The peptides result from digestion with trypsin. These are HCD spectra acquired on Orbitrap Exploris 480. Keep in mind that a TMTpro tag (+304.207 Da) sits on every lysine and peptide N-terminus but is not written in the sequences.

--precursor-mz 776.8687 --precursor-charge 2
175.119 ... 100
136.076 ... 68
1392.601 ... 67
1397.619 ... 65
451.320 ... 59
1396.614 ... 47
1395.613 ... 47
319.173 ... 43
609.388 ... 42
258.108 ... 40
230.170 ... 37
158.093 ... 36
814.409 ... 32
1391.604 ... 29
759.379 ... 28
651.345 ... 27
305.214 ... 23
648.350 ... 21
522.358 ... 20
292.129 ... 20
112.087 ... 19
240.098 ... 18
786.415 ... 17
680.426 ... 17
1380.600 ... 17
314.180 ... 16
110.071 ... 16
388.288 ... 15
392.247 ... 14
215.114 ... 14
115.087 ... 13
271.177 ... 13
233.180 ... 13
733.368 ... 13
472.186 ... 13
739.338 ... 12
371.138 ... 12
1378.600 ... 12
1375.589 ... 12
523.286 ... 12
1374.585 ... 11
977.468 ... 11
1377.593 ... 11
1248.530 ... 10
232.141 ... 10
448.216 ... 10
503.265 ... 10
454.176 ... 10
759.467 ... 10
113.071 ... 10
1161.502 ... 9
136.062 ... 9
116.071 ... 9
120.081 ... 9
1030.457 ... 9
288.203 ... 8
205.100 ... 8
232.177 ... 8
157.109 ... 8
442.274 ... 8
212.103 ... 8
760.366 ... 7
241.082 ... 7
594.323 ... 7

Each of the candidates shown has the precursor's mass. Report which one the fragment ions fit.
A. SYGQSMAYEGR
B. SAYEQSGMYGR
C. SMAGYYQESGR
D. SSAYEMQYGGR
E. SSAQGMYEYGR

C; SMAGYYQESGR.

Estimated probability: 99%
Explained peaks: 175.119 is y1, 232.141 is y2, 319.173 is y3, 448.216 is y4, 739.338 is y6, 1030.457 is y9, 1161.502 is y10, 392.247 is b1, 523.286 is b2, 594.323 is b3, 651.345 is b4, 814.409 is b5, 977.468 is b6, 157.109 is y1-H2O, 158.093 is y1-NH3, 215.114 is y2-NH3, 786.415 is a5, 292.129 is internal-AGY, 112.087 is immonium R-NH3, 136.076 is immonium Y, 305.214 is tag ion